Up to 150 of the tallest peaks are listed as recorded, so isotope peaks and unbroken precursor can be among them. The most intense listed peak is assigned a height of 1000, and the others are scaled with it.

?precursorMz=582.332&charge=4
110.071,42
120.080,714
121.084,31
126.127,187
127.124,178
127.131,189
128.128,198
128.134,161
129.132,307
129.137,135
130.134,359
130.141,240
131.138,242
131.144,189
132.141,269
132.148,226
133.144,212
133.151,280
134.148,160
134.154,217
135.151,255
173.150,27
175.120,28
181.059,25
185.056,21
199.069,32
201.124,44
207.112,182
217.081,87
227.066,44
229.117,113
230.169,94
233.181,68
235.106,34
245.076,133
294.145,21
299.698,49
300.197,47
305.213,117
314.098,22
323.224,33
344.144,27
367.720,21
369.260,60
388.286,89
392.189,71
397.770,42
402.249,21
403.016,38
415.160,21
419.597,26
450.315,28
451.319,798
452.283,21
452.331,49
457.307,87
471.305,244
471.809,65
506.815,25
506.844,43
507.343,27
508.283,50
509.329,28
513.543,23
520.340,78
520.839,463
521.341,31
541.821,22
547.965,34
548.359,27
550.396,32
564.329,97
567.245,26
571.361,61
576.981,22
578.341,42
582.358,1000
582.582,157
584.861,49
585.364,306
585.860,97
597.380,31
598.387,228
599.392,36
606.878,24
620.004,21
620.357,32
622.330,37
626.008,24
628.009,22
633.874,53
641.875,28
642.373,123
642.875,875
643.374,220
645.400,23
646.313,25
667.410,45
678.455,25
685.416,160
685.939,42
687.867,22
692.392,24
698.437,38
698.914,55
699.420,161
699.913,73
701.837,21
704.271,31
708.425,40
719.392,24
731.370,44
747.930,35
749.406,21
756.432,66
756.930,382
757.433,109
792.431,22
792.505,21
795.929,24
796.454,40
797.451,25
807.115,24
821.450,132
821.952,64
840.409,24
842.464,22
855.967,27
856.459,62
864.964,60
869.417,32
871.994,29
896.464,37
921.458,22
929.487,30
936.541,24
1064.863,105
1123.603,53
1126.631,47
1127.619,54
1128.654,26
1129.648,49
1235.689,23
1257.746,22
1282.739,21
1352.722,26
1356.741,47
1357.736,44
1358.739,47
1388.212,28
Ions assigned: 451.319 [y1 +K(tmtpro)] | 598.387 [y2 +F] | 299.698 [y2++] | 685.416 [y3 +S] | 929.487 [y5 +DE] | 369.260 [b1++ +(tmtpro)-K(tmtpro)] | 397.770 [b2++ +G] | 471.305 [b3++ +F] | 520.839 [b4++ +V] | 585.364 [b5++ +E] | 642.875 [b6++ +D] | 699.420 [b7++ +L] | 756.930 [b8++ +D] | 821.450 [b9++ +E] | 864.964 [b10++ +S] | 667.410 [y3-H2O] | 796.454 [y4-H2O] | 633.874 [b6-H2O++] | 747.930 [b8-H2O++] | 855.967 [b10-H2O++] | 856.459 [b10-NH3++] | 199.069 [internal ES-H2O] | 201.124 [internal VE-CO] | 207.112 [internal SF-CO] | 217.081 [internal ES] | 227.066 [internal ED-H2O] | 229.117 [internal VE] | 235.106 [internal SF] | 245.076 [internal ED] | 344.144 [internal VED] | 120.080 [Imm-F] | 305.213 [cleaved tag] | 126.127 [reporter ion] | 127.124 [reporter ion] | 127.131 [reporter ion] | 128.128 [reporter ion] | 128.134 [reporter ion] | 129.132 [reporter ion] | 129.137 [reporter ion] | 130.134 [reporter ion] | 130.141 [reporter ion] | 131.138 [reporter ion] | 131.144 [reporter ion] | 132.141 [reporter ion] | 132.148 [reporter ion] | 133.144 [reporter ion] | 133.151 [reporter ion] | 134.148 [reporter ion] | 134.154 [reporter ion] | 135.151 [reporter ion] | 121.084 [Imm-F isotope] | 471.809 [b3++ isotope] | 521.341 [b4++ isotope] | 585.860 [b5++ isotope] | 599.392 [y2 isotope] | 643.374 [b6++ isotope] | 757.433 [b8++ isotope] | 797.451 [y4-H2O isotope] | 821.952 [b9++ isotope]
Assignment: (tmtpro)-K(tmtpro)GFVEDLDESFK(tmtpro) (99%)
Modifications: a TMTpro tag on the N-terminus, a TMTpro tag on K1 and a TMTpro tag on K12
Calculated monoisotopic mass: 2325.3038 Da
Explained intensity: 70%
Cleavages seen: 11 of 11
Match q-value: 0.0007
From protein: Protein disulfide-isomerase TMX3 (TMX3, Q96JJ7)
Protein's organism: Homo sapiens
Neutral mass: 2325.299 Da
Peptide ends: one end was not made by the enzyme

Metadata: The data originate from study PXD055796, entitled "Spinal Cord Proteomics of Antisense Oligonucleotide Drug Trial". Species sampled: Homo sapiens. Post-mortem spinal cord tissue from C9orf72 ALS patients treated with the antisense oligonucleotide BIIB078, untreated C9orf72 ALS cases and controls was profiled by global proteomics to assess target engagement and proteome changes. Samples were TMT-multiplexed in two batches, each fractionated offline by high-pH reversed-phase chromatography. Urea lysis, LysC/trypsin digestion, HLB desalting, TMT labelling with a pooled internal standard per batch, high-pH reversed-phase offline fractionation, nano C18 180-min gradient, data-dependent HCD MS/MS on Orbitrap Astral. Recorded for this sample: run type: fraction series; material: spinal cord tissue; extract: high-pH reversed-phase peptide fraction; fraction: 86. The peptides come from proteins digested with trypsin. The instrument in this experiment was Orbitrap Astral; ions were fragmented by HCD.